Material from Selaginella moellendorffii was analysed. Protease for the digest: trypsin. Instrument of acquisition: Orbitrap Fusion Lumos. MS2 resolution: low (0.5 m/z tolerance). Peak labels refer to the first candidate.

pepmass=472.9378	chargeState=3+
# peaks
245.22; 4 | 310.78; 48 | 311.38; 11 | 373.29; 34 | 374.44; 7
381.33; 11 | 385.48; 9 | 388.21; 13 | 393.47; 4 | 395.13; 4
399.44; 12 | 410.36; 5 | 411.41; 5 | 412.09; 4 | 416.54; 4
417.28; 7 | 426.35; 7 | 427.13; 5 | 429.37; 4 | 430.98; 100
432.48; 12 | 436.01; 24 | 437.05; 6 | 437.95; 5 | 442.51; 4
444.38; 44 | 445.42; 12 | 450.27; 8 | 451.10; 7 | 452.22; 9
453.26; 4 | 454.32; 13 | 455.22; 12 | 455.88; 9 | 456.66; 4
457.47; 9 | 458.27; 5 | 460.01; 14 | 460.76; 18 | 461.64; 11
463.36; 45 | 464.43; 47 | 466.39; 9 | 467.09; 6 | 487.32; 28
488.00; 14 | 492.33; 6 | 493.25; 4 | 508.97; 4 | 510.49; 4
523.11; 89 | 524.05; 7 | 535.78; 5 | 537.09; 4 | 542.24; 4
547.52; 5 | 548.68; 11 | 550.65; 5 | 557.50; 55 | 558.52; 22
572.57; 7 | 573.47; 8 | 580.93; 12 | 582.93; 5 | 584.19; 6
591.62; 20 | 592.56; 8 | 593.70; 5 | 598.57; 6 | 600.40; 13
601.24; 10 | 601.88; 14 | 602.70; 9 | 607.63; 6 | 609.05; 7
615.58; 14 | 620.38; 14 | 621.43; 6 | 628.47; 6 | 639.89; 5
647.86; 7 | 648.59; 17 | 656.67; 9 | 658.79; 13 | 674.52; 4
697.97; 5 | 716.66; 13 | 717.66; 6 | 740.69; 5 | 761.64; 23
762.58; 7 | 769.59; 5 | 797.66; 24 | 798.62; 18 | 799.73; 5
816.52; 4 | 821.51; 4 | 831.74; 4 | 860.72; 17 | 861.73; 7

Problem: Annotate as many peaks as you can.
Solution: y3 at 373.29, y4 at 444.38, y5 at 557.50, y6 at 656.67, y7++ at 385.48, b5 at 464.43, b7 at 648.59, b8 at 761.64, b8++ at 381.33, b9 at 860.72, b9++ at 430.98, b11++ at 523.11, y3 13C at 374.44, y4 13C at 445.42, y5 13C at 558.52, b8 13C at 762.58, b9 13C at 861.73

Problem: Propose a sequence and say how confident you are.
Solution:
1) HGDGPLALVLAPTR - 0.90

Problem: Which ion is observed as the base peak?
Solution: m/z 430.98, ion b9++, the first 9 residues (HGDGPLALV), charge 2+.